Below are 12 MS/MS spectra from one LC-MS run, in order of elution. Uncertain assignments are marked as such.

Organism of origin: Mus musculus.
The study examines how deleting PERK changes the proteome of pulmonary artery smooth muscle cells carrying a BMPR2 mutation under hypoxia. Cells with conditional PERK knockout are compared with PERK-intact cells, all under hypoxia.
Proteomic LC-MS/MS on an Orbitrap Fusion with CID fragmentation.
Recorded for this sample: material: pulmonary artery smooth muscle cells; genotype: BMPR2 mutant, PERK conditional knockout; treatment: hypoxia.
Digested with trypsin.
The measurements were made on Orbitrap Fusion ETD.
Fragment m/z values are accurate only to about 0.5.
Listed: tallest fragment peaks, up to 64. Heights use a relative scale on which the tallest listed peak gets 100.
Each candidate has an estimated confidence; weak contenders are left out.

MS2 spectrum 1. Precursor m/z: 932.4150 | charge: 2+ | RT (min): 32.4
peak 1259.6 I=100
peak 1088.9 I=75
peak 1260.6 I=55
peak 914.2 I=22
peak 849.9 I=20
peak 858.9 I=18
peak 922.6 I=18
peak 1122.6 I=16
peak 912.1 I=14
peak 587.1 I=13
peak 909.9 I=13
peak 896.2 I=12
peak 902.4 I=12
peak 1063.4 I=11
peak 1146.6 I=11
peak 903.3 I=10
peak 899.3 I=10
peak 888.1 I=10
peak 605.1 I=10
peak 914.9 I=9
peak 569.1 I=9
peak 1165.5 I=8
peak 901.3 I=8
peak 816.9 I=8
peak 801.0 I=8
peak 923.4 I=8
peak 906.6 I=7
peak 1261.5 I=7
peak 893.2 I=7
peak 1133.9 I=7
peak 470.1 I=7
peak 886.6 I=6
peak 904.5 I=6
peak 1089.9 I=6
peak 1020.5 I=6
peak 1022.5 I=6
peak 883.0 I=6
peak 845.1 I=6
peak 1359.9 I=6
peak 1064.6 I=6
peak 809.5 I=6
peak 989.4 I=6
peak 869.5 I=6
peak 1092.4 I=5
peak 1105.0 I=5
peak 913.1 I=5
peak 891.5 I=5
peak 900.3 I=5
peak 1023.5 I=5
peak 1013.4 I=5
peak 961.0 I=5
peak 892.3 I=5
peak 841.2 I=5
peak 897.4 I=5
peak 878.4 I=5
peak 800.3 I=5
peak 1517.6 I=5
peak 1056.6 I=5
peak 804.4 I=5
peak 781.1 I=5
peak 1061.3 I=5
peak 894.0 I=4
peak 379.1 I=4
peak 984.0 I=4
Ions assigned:
587.1 b5-H2O
605.1 b5
858.9 b15^2+ or y15-H2O^2+
1063.4 y9
1064.6 y9 isotope
1146.6 b10
1259.6 y11
1260.6 y11 isotope
Ranked matches:
  EEC[+57.0215]SVPVC[+57.0215]GQDRVTVE (confidence 80%)

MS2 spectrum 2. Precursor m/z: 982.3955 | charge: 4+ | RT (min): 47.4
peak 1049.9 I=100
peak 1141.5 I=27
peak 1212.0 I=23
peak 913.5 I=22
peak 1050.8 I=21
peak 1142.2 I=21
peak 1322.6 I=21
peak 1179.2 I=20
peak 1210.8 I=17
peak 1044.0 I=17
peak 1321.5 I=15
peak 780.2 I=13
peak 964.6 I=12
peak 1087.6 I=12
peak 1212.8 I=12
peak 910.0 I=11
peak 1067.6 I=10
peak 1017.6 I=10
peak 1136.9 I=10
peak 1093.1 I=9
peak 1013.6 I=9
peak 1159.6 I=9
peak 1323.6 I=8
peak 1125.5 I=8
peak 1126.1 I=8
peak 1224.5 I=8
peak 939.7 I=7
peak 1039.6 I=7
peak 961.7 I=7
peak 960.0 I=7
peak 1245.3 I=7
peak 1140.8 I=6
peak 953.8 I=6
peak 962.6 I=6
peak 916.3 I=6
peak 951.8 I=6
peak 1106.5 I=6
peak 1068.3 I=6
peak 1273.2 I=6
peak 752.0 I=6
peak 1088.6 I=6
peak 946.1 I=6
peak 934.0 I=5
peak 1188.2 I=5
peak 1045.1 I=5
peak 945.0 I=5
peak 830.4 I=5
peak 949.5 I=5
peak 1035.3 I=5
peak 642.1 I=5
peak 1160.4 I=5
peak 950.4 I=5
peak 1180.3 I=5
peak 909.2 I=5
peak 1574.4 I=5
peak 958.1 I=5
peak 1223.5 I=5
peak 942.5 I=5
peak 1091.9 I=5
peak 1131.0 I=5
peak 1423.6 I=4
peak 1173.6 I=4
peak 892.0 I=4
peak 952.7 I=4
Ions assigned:
780.2 b6
1013.6 y18^2+
1125.5 y29^3+
1179.2 y30^3+
1212.0 y31^3+
1223.5 y21^2+
1273.2 y22^2+
Ranked matches:
  YEVC[+57.0215]DIPQC[+57.0215]SEVEC[+57.0215]MTC[+57.0215]NGESYRGPMDHTESGK with an M+1 precursor (confidence 80%)

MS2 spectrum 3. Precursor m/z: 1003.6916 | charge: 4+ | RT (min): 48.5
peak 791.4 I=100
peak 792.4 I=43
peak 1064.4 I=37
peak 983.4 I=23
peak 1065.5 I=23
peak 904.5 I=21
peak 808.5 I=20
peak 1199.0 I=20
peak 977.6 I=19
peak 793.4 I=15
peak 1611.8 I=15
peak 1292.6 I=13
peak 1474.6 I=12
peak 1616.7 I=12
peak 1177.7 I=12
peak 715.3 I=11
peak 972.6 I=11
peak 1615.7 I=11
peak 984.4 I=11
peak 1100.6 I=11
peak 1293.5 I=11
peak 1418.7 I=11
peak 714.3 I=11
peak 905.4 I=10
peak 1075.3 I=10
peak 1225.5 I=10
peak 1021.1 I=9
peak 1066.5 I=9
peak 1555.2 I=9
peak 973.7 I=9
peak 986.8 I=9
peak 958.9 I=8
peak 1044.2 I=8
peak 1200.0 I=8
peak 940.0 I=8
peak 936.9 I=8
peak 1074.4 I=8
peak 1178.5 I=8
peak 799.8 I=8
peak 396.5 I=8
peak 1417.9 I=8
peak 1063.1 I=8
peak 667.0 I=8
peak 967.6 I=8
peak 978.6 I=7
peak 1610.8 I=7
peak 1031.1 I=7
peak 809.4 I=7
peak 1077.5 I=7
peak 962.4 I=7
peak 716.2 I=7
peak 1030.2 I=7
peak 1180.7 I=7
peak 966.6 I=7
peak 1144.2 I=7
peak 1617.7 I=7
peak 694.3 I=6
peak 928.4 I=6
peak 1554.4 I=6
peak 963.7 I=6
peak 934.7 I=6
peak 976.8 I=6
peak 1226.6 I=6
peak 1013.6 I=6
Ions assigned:
396.5 y7^2+
694.3 y6
791.4 y7
792.4 y7 isotope
808.5 b14^2+
904.5 y8
905.4 y8 isotope
936.9 b16^2+
977.6 y17^2+
1021.1 b18-H2O^2+
1030.2 b18^2+
1064.4 y9
1065.5 y9 isotope
1077.5 b9
1177.7 y10
1178.5 y10 isotope
1199.0 y21^2+
1474.6 b26^2+
1615.7 b14
1616.7 b14 isotope
Ranked matches:
  VYDESIQLEHEGTNPC[+57.0215]SVNN[+0.9840]GDC[+57.0215]SQLC[+57.0215]LPTSETTR (confidence 60%)
  VYDESIQLEHEGTNPC[+57.0215]SVNNGDC[+57.0215]SQLC[+57.0215]LPTSETTR with an M+1 precursor (confidence 15%)
  VYDESIQLEHEGTNPC[+57.0215]SVN[+0.9840]NGDC[+57.0215]SQLC[+57.0215]LPTSETTR (confidence 10%)
  VYDESIQLEHEGTNPC[+57.0215]SVNNGDC[+57.0215]SQ[+0.9840]LC[+57.0215]LPTSETTR (confidence 5%)

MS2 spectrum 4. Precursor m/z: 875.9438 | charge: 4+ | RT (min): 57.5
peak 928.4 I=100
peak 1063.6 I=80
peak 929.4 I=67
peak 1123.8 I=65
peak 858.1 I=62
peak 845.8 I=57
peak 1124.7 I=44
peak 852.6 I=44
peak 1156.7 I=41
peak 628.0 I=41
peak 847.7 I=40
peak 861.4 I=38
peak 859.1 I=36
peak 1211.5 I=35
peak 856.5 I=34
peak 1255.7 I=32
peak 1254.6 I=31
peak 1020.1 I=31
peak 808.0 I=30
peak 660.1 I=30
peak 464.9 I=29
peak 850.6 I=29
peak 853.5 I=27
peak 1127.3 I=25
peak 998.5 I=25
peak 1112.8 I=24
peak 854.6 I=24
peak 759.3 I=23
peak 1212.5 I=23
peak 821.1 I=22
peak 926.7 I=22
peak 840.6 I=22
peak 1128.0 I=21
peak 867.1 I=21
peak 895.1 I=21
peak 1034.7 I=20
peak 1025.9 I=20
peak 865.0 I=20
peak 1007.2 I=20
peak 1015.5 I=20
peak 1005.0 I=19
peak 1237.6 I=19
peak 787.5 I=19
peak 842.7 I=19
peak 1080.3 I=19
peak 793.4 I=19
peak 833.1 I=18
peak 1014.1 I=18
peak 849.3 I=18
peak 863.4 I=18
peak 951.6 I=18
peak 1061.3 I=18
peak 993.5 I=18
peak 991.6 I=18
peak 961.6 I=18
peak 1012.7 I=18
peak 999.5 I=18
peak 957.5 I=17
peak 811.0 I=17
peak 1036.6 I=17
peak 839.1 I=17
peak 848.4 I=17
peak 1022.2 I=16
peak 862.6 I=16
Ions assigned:
464.9 y8^2+
628.0 b12^2+
840.6 b8
856.5 b16^2+
895.1 y16^2+
928.4 y8
929.4 y8 isotope
1025.9 y18^2+
1123.8 y20^2+
1237.6 b12-NH3 or b23^2+
1254.6 b12
Ranked matches:
  AVITVKDINDNAPVFNPSTYQGQVPENEVNAR with an M+1 precursor (confidence 85%)
Modified residues: none; Theoretical neutral mass: 3498.7379 Da; Explained intensity: 25%

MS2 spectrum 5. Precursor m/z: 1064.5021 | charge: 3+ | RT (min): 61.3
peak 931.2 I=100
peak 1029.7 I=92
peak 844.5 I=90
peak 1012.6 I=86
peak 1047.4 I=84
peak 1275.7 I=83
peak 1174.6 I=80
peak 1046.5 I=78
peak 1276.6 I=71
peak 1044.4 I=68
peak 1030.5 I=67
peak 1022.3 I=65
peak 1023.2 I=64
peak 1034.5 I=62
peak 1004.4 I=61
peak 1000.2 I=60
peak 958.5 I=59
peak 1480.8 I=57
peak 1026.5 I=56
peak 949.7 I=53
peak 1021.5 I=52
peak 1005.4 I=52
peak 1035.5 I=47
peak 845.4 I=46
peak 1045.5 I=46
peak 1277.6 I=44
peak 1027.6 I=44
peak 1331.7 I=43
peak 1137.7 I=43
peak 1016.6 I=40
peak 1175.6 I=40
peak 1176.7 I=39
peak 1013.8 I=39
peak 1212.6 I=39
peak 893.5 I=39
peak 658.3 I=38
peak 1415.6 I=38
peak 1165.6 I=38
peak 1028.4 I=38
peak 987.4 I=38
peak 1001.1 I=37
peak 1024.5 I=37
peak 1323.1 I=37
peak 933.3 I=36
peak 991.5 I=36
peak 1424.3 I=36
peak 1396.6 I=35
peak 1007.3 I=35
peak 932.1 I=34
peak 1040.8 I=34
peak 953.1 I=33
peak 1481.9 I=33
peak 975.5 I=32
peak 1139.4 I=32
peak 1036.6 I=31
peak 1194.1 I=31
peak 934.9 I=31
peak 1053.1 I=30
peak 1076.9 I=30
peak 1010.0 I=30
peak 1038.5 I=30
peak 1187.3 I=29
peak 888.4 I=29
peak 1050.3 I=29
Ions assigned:
658.3 y6
844.5 y8
845.4 y8 isotope
893.5 b9
958.5 b18^2+
1004.4 y9
1137.7 b11
1174.6 y11
1175.6 y11 isotope
1275.7 y12
1276.6 y12 isotope
Ranked matches:
  VASGNDHLVMLTNDGDLYTLGC[+57.0215]GEQGQLGR with an M+1 precursor (confidence 80%)

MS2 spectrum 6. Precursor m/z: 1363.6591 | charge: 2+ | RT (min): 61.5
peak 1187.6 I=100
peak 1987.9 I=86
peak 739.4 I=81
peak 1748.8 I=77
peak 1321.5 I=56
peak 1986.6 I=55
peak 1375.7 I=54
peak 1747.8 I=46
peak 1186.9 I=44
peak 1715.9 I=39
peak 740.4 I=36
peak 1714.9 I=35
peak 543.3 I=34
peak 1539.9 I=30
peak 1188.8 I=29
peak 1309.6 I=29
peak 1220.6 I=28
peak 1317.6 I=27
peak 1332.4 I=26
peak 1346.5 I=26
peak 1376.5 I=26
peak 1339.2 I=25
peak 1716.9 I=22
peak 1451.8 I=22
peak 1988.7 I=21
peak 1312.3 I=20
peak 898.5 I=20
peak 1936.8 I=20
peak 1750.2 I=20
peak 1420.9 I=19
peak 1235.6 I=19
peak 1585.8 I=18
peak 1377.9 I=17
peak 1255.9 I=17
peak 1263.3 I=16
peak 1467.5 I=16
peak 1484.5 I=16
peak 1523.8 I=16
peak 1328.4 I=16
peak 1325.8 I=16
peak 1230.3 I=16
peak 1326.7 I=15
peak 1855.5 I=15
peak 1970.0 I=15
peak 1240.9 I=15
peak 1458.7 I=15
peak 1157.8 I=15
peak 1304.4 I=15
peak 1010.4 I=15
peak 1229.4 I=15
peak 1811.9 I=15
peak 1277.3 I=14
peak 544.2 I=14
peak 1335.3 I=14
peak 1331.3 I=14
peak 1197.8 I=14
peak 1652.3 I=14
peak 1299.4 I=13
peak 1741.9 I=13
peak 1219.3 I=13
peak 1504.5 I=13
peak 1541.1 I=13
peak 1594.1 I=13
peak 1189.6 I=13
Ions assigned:
543.3 y5
544.2 y5 isotope
739.4 y7
740.4 y7 isotope
1220.6 y22^2+
1375.7 y13
1376.5 y13 isotope
1585.8 b14
1741.9 b16
1748.8 y16
1936.8 y18
1987.9 b18
1988.7 b18 isotope
Ranked matches:
  NTAMLVC[+57.0215]STPQ[+0.9840]FPHGVMDPVPEVAK (confidence 70%)

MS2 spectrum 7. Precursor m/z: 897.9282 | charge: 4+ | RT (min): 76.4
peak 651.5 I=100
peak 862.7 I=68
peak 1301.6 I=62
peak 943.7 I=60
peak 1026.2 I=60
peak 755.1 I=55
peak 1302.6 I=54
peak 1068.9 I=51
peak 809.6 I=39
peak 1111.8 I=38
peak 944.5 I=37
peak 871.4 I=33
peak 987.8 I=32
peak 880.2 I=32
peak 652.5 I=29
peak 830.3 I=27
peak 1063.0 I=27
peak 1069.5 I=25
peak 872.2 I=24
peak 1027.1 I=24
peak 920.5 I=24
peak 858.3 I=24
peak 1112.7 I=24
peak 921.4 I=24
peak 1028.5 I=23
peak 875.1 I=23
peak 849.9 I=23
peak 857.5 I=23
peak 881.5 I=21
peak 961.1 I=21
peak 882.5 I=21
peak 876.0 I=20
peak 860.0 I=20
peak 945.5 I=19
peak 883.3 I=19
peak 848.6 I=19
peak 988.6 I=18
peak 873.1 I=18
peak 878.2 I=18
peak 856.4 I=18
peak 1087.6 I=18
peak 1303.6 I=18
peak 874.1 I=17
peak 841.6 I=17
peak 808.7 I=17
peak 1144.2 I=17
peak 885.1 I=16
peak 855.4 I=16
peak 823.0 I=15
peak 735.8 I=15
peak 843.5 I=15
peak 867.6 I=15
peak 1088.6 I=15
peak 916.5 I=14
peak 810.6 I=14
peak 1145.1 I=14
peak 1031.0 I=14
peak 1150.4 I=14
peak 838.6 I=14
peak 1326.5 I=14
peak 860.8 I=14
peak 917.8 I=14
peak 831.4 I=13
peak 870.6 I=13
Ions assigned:
651.5 y11^2+
755.1 y19^3+
809.6 b14^2+
830.3 b8
831.4 b8 isotope
871.4 y21^3+
943.7 y8
944.5 y8 isotope
987.8 y24^3+
1031.0 b17^2+
1068.9 y26^3+
1087.6 b18^2+
1111.8 y27^3+
1144.2 b19^2+
1301.6 y11
1302.6 y11 isotope
1326.5 b11
Ranked matches:
  AALEQDMAFWYGPHWQEIIPC[+57.0215]TPATQHYVK with an M+1 precursor (confidence 80%)

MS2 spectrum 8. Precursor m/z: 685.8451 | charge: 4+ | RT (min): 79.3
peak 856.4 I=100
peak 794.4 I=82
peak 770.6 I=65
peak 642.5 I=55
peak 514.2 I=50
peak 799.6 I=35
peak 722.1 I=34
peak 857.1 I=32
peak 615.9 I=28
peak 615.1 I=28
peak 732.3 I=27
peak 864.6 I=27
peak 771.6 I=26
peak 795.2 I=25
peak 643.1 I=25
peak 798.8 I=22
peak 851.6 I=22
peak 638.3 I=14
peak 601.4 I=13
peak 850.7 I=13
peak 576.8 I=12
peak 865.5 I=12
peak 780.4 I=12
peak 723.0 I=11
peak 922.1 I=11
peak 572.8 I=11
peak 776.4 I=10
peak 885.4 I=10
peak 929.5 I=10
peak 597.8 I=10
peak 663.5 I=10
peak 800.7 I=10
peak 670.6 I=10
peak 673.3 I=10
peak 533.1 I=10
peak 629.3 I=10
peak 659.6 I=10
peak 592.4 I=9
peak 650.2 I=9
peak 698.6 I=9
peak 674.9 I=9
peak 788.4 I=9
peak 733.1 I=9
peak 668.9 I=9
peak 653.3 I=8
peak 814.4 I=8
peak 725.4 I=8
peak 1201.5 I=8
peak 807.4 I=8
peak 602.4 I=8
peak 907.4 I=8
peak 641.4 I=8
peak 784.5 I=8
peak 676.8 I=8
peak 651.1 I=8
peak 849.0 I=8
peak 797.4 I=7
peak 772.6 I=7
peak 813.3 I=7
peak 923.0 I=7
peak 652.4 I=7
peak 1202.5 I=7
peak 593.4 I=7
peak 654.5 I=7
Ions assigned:
514.2 y10^2+
572.8 b11^2+
629.3 b12^2+
641.4 b6-H2O
652.4 y6
799.6 y7
856.4 y8
Ranked matches:
  DC[+57.0215]GGRILAPGFIDVQINGGFGVDFSK with an M+1 precursor (confidence 80%)

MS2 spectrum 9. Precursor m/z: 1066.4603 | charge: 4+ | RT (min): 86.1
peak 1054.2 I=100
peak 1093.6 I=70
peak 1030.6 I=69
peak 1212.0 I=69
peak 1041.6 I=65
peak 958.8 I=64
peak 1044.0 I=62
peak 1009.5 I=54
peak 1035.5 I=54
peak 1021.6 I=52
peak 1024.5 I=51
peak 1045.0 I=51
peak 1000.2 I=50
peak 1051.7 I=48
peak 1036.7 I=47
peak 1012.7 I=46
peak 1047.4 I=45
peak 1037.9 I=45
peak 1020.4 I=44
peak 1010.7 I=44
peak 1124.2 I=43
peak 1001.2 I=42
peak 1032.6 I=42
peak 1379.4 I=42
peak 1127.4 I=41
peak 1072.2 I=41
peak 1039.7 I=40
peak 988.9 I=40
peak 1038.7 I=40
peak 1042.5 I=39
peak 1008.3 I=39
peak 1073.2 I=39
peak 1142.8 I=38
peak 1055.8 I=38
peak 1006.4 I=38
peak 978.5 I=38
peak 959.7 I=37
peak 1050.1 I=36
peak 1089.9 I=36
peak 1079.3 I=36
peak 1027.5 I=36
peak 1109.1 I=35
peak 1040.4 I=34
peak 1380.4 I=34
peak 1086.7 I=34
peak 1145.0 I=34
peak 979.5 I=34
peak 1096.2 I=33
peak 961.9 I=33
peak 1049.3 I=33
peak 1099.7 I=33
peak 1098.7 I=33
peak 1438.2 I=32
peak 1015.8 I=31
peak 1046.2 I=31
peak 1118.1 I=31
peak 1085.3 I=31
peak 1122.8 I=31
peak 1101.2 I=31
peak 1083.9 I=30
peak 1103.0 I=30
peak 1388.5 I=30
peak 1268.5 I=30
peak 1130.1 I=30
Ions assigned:
988.9 b18^2+
1388.5 b13 or y22^2+
Ranked matches:
  TTEEPAPEQC[+57.0215]SSAPC[+57.0215]DTDQPQDKPPDWFTSYLEMFR with an M+2 precursor (confidence 40%)

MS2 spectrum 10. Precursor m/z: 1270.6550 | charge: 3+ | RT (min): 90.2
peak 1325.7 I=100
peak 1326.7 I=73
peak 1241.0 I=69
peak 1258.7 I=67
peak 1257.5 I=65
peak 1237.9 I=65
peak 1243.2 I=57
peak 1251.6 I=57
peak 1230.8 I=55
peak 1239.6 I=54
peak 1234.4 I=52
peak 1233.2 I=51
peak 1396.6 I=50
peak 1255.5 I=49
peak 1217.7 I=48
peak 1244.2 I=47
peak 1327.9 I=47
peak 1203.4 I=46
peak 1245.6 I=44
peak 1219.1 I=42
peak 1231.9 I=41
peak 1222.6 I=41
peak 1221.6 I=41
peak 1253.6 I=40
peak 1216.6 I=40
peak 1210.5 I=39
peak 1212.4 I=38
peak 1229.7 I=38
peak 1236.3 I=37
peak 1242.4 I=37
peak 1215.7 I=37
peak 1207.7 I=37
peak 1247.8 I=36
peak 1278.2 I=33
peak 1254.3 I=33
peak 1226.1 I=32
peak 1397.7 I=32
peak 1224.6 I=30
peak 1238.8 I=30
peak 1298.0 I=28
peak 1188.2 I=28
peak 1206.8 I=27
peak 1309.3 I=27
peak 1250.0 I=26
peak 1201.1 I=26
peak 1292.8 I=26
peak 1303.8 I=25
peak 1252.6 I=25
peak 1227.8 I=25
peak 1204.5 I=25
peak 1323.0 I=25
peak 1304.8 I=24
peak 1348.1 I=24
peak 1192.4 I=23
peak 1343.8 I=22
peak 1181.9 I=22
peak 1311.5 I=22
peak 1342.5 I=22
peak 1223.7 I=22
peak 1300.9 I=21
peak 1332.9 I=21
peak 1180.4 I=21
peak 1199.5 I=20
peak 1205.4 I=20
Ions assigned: no assignments
Ranked matches: none found

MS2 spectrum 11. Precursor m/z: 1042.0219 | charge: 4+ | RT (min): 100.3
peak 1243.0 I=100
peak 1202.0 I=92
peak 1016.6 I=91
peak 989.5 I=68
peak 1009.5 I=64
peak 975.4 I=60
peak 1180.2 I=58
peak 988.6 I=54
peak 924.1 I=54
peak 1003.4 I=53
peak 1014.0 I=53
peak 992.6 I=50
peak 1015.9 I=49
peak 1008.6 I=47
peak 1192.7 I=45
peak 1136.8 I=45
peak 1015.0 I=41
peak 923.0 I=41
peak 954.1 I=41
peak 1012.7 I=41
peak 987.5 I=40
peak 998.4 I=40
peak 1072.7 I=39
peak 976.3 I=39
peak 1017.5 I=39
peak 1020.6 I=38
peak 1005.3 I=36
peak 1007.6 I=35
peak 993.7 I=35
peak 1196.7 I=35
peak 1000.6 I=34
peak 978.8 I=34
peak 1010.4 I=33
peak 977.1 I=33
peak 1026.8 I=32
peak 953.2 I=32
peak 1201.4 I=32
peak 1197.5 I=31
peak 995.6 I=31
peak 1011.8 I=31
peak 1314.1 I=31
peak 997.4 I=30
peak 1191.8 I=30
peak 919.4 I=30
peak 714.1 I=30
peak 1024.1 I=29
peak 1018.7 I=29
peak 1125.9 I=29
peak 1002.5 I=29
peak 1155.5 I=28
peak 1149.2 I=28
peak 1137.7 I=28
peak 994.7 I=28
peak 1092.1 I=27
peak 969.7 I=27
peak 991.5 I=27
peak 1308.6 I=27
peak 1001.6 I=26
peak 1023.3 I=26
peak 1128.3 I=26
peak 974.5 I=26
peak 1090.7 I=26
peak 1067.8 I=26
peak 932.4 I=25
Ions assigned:
714.1 y12^2+
919.4 y24^3+
991.5 b10-H2O
1009.5 b10
1010.4 b10 isotope
1067.8 b21^2+
1072.7 y19^2+
1136.8 y20^2+
1192.7 y10
1314.1 y23^2+
Ranked matches:
  QNLLQAAGNVGQASGELLQQIGESDTDPHFQDVLMQLAK with an M+1 precursor (confidence 50%)
  QNLLQAAGNVGQASGELLQ[+0.9840]QIGESDTDPHFQDVLMQLAK (confidence 10%)
  QNLLQAAGNVGQASGELLQQ[+0.9840]IGESDTDPHFQDVLMQLAK (confidence 10%)

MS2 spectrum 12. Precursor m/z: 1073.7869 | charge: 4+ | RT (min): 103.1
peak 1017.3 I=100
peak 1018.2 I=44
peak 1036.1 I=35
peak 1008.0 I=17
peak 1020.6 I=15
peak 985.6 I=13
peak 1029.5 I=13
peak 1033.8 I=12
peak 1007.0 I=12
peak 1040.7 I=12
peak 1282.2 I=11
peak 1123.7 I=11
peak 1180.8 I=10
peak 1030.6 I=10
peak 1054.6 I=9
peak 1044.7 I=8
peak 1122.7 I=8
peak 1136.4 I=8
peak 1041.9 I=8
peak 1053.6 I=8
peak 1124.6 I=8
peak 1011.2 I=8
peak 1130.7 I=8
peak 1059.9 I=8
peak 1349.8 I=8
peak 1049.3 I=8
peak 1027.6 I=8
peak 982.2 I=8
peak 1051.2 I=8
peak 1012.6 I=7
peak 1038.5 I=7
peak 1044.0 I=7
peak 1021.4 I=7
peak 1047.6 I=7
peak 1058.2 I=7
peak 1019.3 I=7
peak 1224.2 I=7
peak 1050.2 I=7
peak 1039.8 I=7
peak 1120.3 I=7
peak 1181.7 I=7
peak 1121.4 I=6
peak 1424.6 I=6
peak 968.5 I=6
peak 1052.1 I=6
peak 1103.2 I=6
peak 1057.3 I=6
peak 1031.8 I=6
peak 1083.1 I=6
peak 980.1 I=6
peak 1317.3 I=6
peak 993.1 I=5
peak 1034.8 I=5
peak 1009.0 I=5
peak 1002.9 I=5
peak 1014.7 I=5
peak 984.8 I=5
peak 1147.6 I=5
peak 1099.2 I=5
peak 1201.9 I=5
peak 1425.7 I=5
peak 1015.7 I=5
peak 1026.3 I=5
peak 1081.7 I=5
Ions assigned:
1017.3 y18^2+
1147.6 y10
1180.8 y21^2+
1424.6 b14
1425.7 b14 isotope
Ranked matches:
  GSTPEAAAQVVQWVSFADSDIVPPASTWVFPTLGIMHHNK with an M+1 precursor (confidence 30%)
  GSTPEAAAQ[+0.9840]VVQWVSFADSDIVPPASTWVFPTLGIMHHNK (confidence 5%)